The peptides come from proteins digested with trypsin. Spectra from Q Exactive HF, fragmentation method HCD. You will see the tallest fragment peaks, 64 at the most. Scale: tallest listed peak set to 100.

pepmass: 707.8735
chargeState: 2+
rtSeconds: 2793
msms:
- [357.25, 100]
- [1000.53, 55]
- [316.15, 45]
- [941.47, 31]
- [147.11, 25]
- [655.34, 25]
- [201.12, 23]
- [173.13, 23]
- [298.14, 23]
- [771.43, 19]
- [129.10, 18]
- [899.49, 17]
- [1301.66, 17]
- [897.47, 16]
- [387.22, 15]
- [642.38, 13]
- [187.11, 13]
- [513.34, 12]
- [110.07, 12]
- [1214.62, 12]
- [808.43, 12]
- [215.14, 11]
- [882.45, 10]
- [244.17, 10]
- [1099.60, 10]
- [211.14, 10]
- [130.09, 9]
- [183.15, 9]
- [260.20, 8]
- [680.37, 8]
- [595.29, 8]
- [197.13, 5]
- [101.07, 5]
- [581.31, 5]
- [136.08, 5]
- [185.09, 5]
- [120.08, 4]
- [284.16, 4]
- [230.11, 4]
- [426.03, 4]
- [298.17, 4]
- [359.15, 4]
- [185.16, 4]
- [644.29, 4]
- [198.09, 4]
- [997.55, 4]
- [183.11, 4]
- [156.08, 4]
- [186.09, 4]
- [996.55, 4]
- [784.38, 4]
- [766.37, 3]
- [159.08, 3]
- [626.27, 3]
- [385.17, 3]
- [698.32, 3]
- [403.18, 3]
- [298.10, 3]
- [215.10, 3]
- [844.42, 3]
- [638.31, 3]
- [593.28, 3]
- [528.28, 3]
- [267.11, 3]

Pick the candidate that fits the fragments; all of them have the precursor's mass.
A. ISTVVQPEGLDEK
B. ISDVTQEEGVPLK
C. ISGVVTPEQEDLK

The answer is B. Matched b and y fragment ions: 4 for A, 13 for B and 5 for C.

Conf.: 99%
Fragment annotation:
101.07: imm(Q)
129.10: y1-18
130.09: y1-17
147.11: y1
173.13: a2
183.11: b2-18
183.15: int. PL-28
187.11: int. DV-28
197.13: int. VP
201.12: b2
211.14: int. PL
215.10: int. DV
230.11: int. TQ
260.20: y2
298.14: b3-18
316.15: b3
357.25: y3
403.18: int. SDVT
513.34: y5
642.38: y6
771.43: y7
882.45: y8-17
899.49: y8
1000.53: y9
1099.60: y10
1214.62: y11
1301.66: y12